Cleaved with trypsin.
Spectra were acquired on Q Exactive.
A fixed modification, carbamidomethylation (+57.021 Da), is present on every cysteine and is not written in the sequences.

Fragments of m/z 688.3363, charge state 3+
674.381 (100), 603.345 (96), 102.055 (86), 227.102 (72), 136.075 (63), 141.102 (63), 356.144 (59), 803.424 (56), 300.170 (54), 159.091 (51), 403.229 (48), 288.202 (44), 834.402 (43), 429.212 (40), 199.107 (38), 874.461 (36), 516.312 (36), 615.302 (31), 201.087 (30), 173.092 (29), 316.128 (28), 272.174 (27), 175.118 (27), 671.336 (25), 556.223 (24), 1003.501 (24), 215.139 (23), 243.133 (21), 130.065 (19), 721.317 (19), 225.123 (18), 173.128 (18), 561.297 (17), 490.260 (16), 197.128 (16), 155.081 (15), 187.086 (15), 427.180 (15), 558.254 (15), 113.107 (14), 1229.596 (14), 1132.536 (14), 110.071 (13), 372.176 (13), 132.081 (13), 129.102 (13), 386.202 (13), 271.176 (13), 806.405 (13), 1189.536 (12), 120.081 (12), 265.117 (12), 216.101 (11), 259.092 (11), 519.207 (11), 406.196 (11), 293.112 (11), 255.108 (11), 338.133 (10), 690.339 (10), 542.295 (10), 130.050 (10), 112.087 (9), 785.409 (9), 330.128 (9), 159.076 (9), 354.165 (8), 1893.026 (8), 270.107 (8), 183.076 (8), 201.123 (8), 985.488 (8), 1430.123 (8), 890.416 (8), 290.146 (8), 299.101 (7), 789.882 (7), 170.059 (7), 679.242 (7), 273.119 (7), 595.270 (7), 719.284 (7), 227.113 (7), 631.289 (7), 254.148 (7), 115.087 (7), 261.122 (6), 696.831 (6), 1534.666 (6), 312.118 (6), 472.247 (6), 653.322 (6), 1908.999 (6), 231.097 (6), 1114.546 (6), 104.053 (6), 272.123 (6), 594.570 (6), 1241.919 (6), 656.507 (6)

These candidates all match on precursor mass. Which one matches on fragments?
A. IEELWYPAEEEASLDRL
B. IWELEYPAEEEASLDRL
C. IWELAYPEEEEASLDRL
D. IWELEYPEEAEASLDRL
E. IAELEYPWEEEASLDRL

D (IWELEYPEEAEASLDRL). A count of matched b and y ions gives 15 for A, 15 for B, 9 for C, 18 for D and 6 for E.

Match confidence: near certain
Ions assigned: 288.202: y2 | 403.229: y3 | 516.312: y4 | 603.345: y5 | 674.381: y6 | 803.424: y7 | 874.461: y8 | 1003.501: y9 | 1132.536: y10 | 1229.596: y11 | 615.302: y11²⁺ | 696.831: y12²⁺ | 300.170: b2 | 429.212: b3 | 542.295: b4 | 671.336: b5 | 834.402: b6 | 1189.536: b9 | 271.176: y2-NH3 | 386.202: y3-NH3 | 785.409: y7-H2O | 985.488: y9-H2O | 653.322: b5-H2O | 272.174: a2 | 806.405: a6 | 159.076: int. AS | 173.092: int. EA-CO | 173.128: int. SL-CO | 183.076: int. EA-H2O | 199.107: int. PE-CO | 201.087: int. EA | 201.123: int. SL | 215.139: int. EL-CO | 225.123: int. EL-H2O | 227.102: int. PE | 231.097: int. EE-CO | 243.133: int. EL | 259.092: int. EE | 261.122: int. YP | 265.117: int. EY-CO | 272.123: int. AEA | 293.112: int. EY | 312.118: int. EEA-H2O | 316.128: int. WE | 330.128: int. EEA | 338.133: int. PEE-H2O | 354.165: int. ELE-H2O | 356.144: int. PEE | 372.176: int. ELE | 406.196: int. LEY | 427.180: int. PEEA | 472.247: int. SLDR | 519.207: int. EYPE | 556.223: int. PEEAE | 558.254: int. WELE | 102.055: imm E | 112.087: imm R-NH3 | 136.075: imm Y | 159.091: imm W